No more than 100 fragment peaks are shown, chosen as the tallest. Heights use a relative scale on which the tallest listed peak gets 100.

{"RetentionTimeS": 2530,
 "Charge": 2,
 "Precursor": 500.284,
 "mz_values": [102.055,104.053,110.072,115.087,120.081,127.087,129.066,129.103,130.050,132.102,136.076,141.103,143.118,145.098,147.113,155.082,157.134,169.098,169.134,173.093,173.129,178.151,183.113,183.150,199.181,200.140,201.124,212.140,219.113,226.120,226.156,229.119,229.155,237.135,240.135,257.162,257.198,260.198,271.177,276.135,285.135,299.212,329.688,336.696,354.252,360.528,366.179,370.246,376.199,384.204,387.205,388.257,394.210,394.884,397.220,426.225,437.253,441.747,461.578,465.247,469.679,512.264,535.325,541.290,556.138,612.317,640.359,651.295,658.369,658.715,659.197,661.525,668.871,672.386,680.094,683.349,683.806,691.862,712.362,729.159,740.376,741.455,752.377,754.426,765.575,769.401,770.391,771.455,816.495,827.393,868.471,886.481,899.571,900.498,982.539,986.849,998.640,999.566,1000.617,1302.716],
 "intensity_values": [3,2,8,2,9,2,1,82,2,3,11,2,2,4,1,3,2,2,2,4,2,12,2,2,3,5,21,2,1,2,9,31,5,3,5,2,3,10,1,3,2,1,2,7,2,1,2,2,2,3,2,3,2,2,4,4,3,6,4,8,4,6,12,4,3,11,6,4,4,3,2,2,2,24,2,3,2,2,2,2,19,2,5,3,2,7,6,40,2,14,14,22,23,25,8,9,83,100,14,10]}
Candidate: VEVHFQKI
Chance of being right: 99%
Mods: none
Monoisotopic mass: 998.5549 Da
Explained intensity: 45%
Bonds covered: 7 of 7
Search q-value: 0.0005
From protein: Structural maintenance of chromosomes protein 4 (SMC4, Q9NTJ3)
Residues: 160-167
Protein's organism: Homo sapiens
Precursor neutral mass: 998.553 Da
Identified fragments: 132.102 (y(1)); 260.198 (y(2)); 388.257 (y(3)); 535.325 (y(4)); 672.386 (y(5)); 336.696 (y(5)^2); 771.455 (y(6)); 900.498 (y(7)); 229.119 (b(2)); 465.247 (b(4)); 612.317 (b(5)); 740.376 (b(6)); 868.471 (b(7)); 370.246 (y(3)-H2O); 754.426 (y(6)-NH3); 441.747 (y(7)-H2O^2); 426.225 (b(7)-NH3^2); 201.124 (a(2)); 437.253 (a(4)); 999.566 (precursor); 366.179 (internal EVH); 384.204 (internal VHF); 512.264 (internal VHFQ); 541.290 (internal HFQK); 102.055 (imm E); 110.072 (imm H); 120.081 (imm F)

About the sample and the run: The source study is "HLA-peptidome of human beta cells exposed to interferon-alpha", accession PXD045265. The sample derives from Homo sapiens. Recorded for this sample: strain: ECN90 beta-cell line; material: pancreatic beta cells; treatment: interferon-alpha; fraction: even HPLC fractions pool. Protease treatment was omitted before the peptides were measured. Spectra were acquired on Q Exactive HF.